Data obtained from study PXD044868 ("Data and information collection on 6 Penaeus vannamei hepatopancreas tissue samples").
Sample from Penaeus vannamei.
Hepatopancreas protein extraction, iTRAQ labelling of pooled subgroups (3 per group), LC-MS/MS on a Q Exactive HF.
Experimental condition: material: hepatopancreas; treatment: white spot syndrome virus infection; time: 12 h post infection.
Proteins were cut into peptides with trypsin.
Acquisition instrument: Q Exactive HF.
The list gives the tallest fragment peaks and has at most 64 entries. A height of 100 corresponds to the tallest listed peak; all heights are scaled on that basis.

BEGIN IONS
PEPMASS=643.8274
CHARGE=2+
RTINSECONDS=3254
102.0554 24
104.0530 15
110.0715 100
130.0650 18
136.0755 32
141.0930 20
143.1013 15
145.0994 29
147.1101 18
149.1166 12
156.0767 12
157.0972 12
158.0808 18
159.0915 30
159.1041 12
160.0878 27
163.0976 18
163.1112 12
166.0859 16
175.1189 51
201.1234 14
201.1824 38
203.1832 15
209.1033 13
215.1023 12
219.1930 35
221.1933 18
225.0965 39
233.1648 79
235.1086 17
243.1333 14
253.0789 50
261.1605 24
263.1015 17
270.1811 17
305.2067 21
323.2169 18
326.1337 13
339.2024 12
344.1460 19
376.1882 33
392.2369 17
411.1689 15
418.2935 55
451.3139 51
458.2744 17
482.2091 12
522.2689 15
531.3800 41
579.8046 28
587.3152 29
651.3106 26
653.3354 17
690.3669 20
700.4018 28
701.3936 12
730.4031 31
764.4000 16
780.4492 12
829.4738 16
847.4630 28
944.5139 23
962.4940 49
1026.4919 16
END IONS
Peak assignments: 175.1189 (y1); 522.2689 (y4); 651.3106 (y5); 764.4000 (y6); 1026.4919 (y8); 261.1605 (b2); 376.1882 (b3); 458.2744 (y4-64); 587.3152 (y5-64); 700.4018 (y6-64); 847.4630 (y7-64); 962.4940 (y8-64); 233.1648 (a2); 102.0554 (Imm-E); 104.0530 (Imm-M)
Ranking:
1. LFDFLESM(ox)LR 80%